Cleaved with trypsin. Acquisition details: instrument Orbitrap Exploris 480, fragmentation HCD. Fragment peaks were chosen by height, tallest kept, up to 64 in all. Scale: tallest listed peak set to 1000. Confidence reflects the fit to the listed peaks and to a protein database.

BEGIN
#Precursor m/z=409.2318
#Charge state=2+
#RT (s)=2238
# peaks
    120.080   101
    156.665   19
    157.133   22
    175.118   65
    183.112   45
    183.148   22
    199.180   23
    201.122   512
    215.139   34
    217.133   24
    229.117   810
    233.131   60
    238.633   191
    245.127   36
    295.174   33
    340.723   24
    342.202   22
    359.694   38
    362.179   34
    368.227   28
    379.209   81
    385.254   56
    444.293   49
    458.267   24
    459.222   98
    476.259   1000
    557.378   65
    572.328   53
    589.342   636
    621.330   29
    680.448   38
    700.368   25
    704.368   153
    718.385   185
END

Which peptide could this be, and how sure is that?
{"DLLPGFR": 0.90}

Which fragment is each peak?
120.080,F immonium
175.118,y1
201.122,a2
229.117,b2
238.633,y4++
295.174,y5++
342.202,b3
362.179,y3-NH3
379.209,y3
476.259,y4
589.342,y5

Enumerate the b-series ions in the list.
b2 and b3.